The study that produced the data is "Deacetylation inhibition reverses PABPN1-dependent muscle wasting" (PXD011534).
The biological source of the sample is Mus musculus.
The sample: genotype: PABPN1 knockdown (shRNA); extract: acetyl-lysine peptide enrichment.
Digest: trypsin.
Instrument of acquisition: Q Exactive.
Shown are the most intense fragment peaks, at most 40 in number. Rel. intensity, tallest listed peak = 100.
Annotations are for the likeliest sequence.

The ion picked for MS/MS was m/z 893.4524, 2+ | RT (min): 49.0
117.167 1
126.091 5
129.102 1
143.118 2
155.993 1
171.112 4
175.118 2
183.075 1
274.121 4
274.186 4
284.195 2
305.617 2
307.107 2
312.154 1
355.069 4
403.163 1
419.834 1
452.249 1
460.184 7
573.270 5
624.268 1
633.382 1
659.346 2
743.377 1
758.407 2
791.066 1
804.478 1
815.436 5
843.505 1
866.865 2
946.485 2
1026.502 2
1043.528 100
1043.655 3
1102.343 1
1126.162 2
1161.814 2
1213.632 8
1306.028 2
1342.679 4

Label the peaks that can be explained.
175.118 is y1+ +R, 274.186 is y2+ +V, 659.346 is y6+, 758.407 is y7+ +V, 815.436 is y8+ +G, 946.485 is y9+ +M, 1043.528 is y10+ +P, 1213.632 is y11+ +K[Acetyl], 1342.679 is y12+ +E, 171.112 is b2+ +AV, 284.195 is b3+ +L, 573.270 is b5+ +C[Carbamidomethyl]E, 743.377 is b6+ +K[Acetyl], 1026.502 is y10-NH3+, 143.118 is a2+, 274.121 is internal LC[Carbamidomethyl], 403.163 is internal LC[Carbamidomethyl]E, 460.184 is internal C[Carbamidomethyl]EK[Acetyl], 126.091 is immonium K(ac)-NH3

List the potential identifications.
AVLC[Carbamidomethyl]EK[Acetyl]PMGVNAAEVR [confident, 99%]